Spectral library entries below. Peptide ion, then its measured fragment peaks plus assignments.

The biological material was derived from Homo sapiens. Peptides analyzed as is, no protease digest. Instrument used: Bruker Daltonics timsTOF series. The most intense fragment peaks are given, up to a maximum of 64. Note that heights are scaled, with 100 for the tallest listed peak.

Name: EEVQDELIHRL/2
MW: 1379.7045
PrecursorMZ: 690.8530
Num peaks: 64
332.12 2
358.15 7 b3
378.20 2
410.20 2
425.26 2 y3
487.75 2
512.28 2 y8++
526.26 2
538.27 2
539.35 4
553.30 2 y9-NH3++
559.25 2
598.86 2
600.35 2
617.85 3
624.31 3
634.81 2
636.09 3
651.42 2 y5
654.73 5
657.35 2
659.78 4
661.27 3
662.11 2
672.84 3
681.38 2
712.28 4 b6-H2O
727.33 2
730.29 3 b6
741.36 2
755.48 4
762.21 3
762.42 2
768.41 3
780.47 4 y6
792.30 2
804.39 3
811.34 2
828.36 2
843.37 3 b7
855.43 5
858.51 3
864.04 3
864.47 2
873.68 2
893.41 2
895.50 23 y7
931.49 2
942.53 4
953.96 2
980.01 2
1006.53 10 y8-NH3
1023.56 15 y8
1026.56 2
1035.60 2
1054.52 2
1122.64 21 y9
1158.57 2
1228.67 2
1229.09 2
1301.43 3
1345.69 5
1362.69 43
1380.70 100 parent
Certainty: 99%

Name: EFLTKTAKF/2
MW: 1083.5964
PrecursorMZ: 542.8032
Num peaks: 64
231.10 5
249.12 12 a2
277.12 9 b2
294.18 7 y2
329.18 4
344.19 6
372.19 5 b3-H2O
384.23 5
390.20 5 b3
402.23 5 internal TKTA
405.24 5
429.27 12 internal KTAK
443.27 5
450.25 4
455.23 5
460.26 8 b8++
466.26 23 y4
469.77 8 y8-NH3++
473.23 22 b4-H2O
478.28 5 y8++
497.30 12
512.31 5
515.29 19
524.79 6
530.32 44
548.34 5
563.32 6
579.27 5
594.36 43 y5
617.36 4
643.41 23
644.40 4
659.36 4
661.41 4
662.40 7
663.36 4
666.36 5
677.38 12 y6-H2O
684.36 10
695.40 90 y6
698.33 4
702.38 15 b6-H2O
720.39 13 b6
729.39 6
752.42 5
755.41 17
772.48 8
773.42 22 b7-H2O
790.43 25
793.41 9
808.49 100 y7
811.42 12
889.48 10
901.50 7 b8-H2O
919.52 11 b8
937.53 16 y8-H2O
955.56 12 y8
956.54 14
958.49 6
995.58 7
1049.55 15
1066.58 80
1084.59 80 parent
1408.77 4
Certainty: 99%